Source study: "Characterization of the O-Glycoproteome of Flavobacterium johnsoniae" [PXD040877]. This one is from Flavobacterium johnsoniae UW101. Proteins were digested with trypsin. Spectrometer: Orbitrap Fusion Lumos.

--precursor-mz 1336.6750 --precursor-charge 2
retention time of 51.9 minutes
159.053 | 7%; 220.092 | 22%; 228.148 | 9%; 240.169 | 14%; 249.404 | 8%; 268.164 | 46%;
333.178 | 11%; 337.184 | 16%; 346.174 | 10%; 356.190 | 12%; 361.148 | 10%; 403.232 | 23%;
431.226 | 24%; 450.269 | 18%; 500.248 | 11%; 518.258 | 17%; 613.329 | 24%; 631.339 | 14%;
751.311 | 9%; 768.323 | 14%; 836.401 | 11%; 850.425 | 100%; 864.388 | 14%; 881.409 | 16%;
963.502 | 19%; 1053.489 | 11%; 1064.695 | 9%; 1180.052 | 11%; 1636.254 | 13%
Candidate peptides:
1. NTYFNQITASTQGGLIIPGIYSLSN - very likely, 90%
PTMs: none | Theoretical neutral mass: 2671.3493 Da | Precursor error: -5.2 ppm | Explained intensity: 65% | Backbone bonds with an ion: 7 of 24 | Protein match: SusC-like TonB-dependent receptor (Fjoh_0403, A5FMY7) | Protein positions: 592-616 | Species: Flavobacterium johnsoniae | Cleavage: one end was not made by the enzyme | Stretches of unproven order: N1-Q6, T8-A9, S10-I16, P18-S22, S24-N25
Explained peaks:
m/z 850.425: y8
m/z 268.164: int. IPG
m/z 431.226: int. PGIY
m/z 220.092: y2
m/z 963.502: y9
m/z 518.258: int. PGIYS
m/z 881.409: b7
m/z 631.339: int. PGIYSL
m/z 768.323: b6
m/z 864.388: b7-NH3
m/z 356.190: int. NQI
m/z 333.178: y3
m/z 1053.489: b9
m/z 361.148: b3-H2O
m/z 751.311: b6-NH3